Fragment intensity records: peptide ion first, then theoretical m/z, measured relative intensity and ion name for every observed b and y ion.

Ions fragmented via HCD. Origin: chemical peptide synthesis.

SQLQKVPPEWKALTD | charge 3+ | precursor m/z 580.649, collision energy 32
134.0448	45	y1
216.0979	81	b2
235.0925	16	y2
329.1819	14	b3
457.2405	22	b4
480.2453	22	y8²⁺
528.7717	100	y9²⁺
547.3086	18	y5
585.3355	17	b5
684.4039	56	b6
733.3879	30	y6
762.9247	9	y13²⁺
862.4305	8	y7
959.4833	38	y8
1007.5520	6	b9
1056.5360	83	y9

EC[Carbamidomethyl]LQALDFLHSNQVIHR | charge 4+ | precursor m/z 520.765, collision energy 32
175.1190	36	y1
290.0805	28	b2
312.1779	31	y2
425.2619	62	y3
427.2356	6	y7²⁺
495.7650	69	y8²⁺
524.3303	28	y4
552.3071	20	y9²⁺
602.2603	10	b5
625.8412	39	y10²⁺
652.3889	5	y5
683.3547	100	y11²⁺
739.8968	33	y12²⁺
766.4318	15	y6
775.4153	36	y13²⁺
853.4639	48	y7
990.5228	21	y8

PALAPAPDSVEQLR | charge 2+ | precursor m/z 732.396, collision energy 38
169.0972	100	b2
175.1190	73	y1
282.1812	48	b3
288.2030	7	y2
353.2183	21	b4
472.2458	10	y8²⁺
731.4046	23	y6
846.4316	8	y7
943.4843	23	y8
1014.5214	10	y9
1111.5742	63	y10
1182.6113	10	y11

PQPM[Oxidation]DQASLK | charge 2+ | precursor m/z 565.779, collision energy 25
147.1128	3	y1
226.1186	94	b2
260.1969	1	y2
347.2289	2	y3
418.2660	1	y4
453.2235	28	y8²⁺
517.2527	4	y9²⁺
546.3246	5	y5
585.2337	4	b5
661.3515	1	y6
905.4397	100	y8
984.4455	1	b9

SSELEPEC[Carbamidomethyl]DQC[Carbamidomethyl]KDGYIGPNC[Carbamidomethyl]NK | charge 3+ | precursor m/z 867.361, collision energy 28
147.1128	1	y1
175.0713	6	b2
261.1557	1	y2
304.1139	19	b3
316.6447	1	y5²⁺
345.1554	1	y6²⁺
401.6974	1	y7²⁺
417.1980	11	b4
421.1864	2	y3
535.2293	1	y4
546.2406	9	b5
632.2820	5	y5
633.3008	2	y11²⁺
689.3035	20	y6
713.3161	1	y12²⁺
777.3454	2	y13²⁺
802.3876	7	y7
899.8484	1	b15²⁺
914.8742	7	y15²⁺
965.4509	1	y8
979.3955	3	y16²⁺
1022.4724	5	y9
1027.9219	100	y17²⁺
1092.4431	15	y18²⁺
1137.4994	2	y10
1148.9852	7	y19²⁺
1213.5065	2	y20²⁺
1265.5942	1	y11
1425.6250	1	y12
1553.6835	1	y13
1668.7104	1	y14

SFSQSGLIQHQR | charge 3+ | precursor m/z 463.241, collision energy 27
175.1190	4	y1
220.6219	1	y3²⁺
235.1077	21	b2
284.6512	1	y4²⁺
303.1775	7	y2
322.1397	3	b3
341.1932	4	y5²⁺
397.7352	1	y6²⁺
426.2459	9	y7²⁺
440.2365	13	y3
450.1983	1	b4
469.7620	29	y8²⁺
533.7913	8	y9²⁺
568.2950	28	y4
577.3073	100	y10²⁺
650.8415	3	y11²⁺
681.3791	13	y5
707.3359	1	b7
794.4631	2	y6
851.4846	8	y7
938.5167	19	y8

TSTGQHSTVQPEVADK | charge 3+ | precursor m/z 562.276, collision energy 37
147.1128	26	y1
167.0921	4	y3²⁺
189.0870	44	b2
262.1397	32	y2
329.6740	16	y6²⁺
333.1768	36	y3
432.2453	42	y4
561.2878	14	y5
612.2736	11	b6
658.3406	100	y6
800.3533	8	b8
899.4218	12	b9
986.5153	12	y9
1073.5474	17	y10
1210.6062	8	y11